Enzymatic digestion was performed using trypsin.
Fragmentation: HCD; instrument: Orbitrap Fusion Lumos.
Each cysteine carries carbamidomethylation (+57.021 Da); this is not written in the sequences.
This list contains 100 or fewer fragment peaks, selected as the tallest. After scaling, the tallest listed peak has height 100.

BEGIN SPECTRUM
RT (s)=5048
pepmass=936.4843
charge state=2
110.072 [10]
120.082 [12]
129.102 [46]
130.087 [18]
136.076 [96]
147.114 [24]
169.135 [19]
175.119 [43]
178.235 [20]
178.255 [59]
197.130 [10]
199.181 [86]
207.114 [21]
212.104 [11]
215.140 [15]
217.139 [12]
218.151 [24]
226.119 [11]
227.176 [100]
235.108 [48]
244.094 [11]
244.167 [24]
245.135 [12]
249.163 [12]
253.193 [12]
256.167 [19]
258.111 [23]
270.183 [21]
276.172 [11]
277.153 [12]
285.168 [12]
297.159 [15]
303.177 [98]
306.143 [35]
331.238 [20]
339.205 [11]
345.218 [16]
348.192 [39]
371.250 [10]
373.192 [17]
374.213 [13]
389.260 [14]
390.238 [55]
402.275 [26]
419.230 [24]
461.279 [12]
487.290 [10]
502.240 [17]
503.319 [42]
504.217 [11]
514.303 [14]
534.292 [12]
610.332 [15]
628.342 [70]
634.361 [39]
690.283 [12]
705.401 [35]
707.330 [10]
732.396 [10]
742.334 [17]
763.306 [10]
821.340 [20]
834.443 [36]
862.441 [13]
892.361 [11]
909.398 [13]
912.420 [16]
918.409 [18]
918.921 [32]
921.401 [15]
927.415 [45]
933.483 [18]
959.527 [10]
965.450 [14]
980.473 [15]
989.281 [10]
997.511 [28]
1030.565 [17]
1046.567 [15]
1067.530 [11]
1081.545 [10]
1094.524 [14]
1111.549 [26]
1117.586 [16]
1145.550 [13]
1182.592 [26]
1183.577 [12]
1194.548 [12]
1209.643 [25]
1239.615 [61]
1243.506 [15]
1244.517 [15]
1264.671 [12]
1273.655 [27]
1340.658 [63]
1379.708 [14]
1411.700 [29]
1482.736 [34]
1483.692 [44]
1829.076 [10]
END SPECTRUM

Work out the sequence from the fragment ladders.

In neutral form, the 2+ precursor at m/z 936.4843 has a mass of 1870.954 Da.

y series, read from the C-terminus, starting from water plus a proton (19.018):
y1 147.114: +128.096 = K
y2 218.151: +71.037 = A
y3 331.238: +113.087 = L/I
y4 402.275: +71.037 = A
y5 503.319: +101.044 = T
y6 634.361: +131.042 = M
y7 705.401: +71.040 = A
y8 834.443: +129.042 = E
y9 997.511: +163.068 = Y
y10 1111.549: +114.038 = N
y11 1182.592: +71.043 = A
y12 1239.615: +57.023 = G
y13 1340.658: +101.043 = T
y14 1411.700: +71.042 = A
y15 1482.736: +71.036 = A
Mass difference, last y ion to MH+: 389.23 = unidentified residues

Reading from the N-terminal end, the b series starts at a proton (1.007):
b2 227.176: +226.169 = possibly L/I + L/I
b3 390.238: +163.062 = Y
b4 461.279: +71.041 = A

Result: <226.169>YAATGANYEAMTALAK, incomplete where a mass is shown. Read L as L or I.

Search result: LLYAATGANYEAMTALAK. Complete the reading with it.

The gap of 226.169 is LL, calculated 226.168.
The peptide's calculated mass is 1870.950 Da.

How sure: 99%
Explained peaks: [(147.114, "y1 +K"), (218.151, "y2 +A"), (331.238, "y3 +L"), (402.275, "y4 +A"), (503.319, "y5 +T"), (634.361, "y6 +M"), (705.401, "y7 +A"), (834.443, "y8 +E"), (997.511, "y9 +Y"), (1111.549, "y10 +N"), (1182.592, "y11 +A"), (1239.615, "y12 +G"), (1340.658, "y13 +T"), (1411.700, "y14 +A"), (1482.736, "y15 +A"), (227.176, "b2 +LL"), (390.238, "b3 +Y"), (461.279, "b4 +A"), (129.102, "y1-H2O"), (130.087, "y1-NH3"), (980.473, "y9-NH3"), (1094.524, "y10-NH3"), (514.303, "b5-H2O"), (199.181, "a2"), (256.167, "int. ALA"), (348.192, "int. LYA"), (419.230, "int. LYAA"), (136.076, "immonium Y")]